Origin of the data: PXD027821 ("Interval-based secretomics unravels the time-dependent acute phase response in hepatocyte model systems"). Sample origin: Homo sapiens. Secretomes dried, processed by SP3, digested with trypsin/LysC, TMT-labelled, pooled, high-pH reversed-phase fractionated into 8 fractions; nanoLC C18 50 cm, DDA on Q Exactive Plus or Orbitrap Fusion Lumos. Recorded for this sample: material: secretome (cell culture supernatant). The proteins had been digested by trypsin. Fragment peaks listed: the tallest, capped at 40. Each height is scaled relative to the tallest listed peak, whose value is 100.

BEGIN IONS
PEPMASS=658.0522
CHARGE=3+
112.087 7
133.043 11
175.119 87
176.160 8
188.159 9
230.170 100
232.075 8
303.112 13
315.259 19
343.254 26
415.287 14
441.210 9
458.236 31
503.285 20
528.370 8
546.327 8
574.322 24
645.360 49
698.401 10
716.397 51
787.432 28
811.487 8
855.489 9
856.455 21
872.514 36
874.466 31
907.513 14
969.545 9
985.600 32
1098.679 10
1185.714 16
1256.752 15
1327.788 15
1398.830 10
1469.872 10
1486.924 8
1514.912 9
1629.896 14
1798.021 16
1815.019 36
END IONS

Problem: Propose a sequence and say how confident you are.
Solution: [TMT6plex]-LC[Carbamidomethyl]AAAASILGK[TMT6plex]PADR
Chance of being right: 0.99

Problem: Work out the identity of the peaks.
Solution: imm. R-NH3 112.087; imm. C(cam) 133.043; y1+ 175.119; whole tag 230.170; internal C[Carbamidomethyl]A 232.075; internal C[Carbamidomethyl]AA 303.112; a1+ 315.259; b1+ 343.254; internal GK[TMT6plex] 415.287; y4-NH3+ 441.210; y4+ 458.236; b2+ 503.285; internal LGK[TMT6plex] 528.370; a3+ 546.327; b3+ 574.322; b4+ 645.360; b5+ 716.397; b6+ 787.432; y6-NH3+ 855.489; b7-H2O+ 856.455; y6+ 872.514; b7+ 874.466; b8-H2O+ 969.545; y7+ 985.600; y8+ 1098.679; y9+ 1185.714; y10+ 1256.752; y11+ 1327.788; y12+ 1398.830; y13+ 1469.872; a11+ 1486.924; b11+ 1514.912; y14+ 1629.896; b14+ 1798.021

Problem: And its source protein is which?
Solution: D-dopachrome decarboxylase (DDT, P30046), residues 23 to 37; the same sequence is also encoded elsewhere (other genes: 1).

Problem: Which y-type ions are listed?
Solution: y1, y4, y6, y7, y8, y9, y10, y11, y12, y13 and y14.

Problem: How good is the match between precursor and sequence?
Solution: By calculation the m/z is 658.0520, which means an error of +0.3 ppm.